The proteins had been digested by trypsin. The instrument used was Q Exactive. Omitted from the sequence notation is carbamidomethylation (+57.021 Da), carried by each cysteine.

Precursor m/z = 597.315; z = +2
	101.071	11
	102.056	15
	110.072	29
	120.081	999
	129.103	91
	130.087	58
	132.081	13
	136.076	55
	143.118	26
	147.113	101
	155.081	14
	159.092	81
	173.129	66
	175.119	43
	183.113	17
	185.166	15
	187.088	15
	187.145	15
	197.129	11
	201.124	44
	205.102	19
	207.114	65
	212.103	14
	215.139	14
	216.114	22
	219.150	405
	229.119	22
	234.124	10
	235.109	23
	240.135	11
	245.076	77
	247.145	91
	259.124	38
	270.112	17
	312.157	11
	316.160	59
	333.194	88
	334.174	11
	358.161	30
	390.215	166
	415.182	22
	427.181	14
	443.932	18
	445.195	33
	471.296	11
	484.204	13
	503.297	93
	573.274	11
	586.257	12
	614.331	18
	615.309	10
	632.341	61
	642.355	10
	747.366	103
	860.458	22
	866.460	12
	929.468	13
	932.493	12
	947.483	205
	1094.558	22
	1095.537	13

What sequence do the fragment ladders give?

The precursor m/z of 597.315 at charge 2+ translates to a neutral mass of 1192.615 Da.

y series read C-terminus first; origin at water plus a proton (19.018):
y1 147.113: +128.095 = K
y2 333.194: +186.081 = W
y3 390.215: +57.021 = G
y4 503.297: +113.082 = L/I
y5 632.341: +129.044 = E
y6 747.366: +115.025 = D
y7 860.458: +113.092 = L/I
y8 947.483: +87.025 = S
y9 1094.558: +147.075 = F
Last y ion to whole peptide (MH+): 99.06 = V

From a start of one proton (1.007), the b ions read from the N-terminal end:
b2 247.145: +246.138 = maybe F + V; order not shown
b3 334.174: +87.029 = S

The matched sequence, VFSIDELGWK, has a theoretical mass of 1192.613 Da. The steps do not tell L from I, so the letters chosen there are not shown by the ladders.

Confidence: high
What each peak is: 120.08 [Imm-F], 219.15 [a2], 947.48 [y8], 390.22 [y3], 747.37 [y6], 147.11 [y1], 503.30 [y4], 247.15 [b2], 129.10 [y1-H2O], 333.19 [y2], 159.09 [Imm-W], 245.08 [int(DE)], 173.13 [int(SI-CO)], 207.11 [int(FS-CO)], 632.34 [y5], 316.16 [b3-H2O], 130.09 [y1-NH3], 201.12 [int(SI)], 445.20 [int(SIDE)], 358.16 [int(IDE)], 235.11 [int(FS)], 229.12 [int(ID)], 860.46 [y7], 1094.56 [y9], 415.18 [int(DELG)], 614.33 [y5-H2O], 183.11 [int(SI-H2O)], 102.06 [Imm-E], 929.47 [y8-H2O], 334.17 [b3], 615.31 [y5-NH3]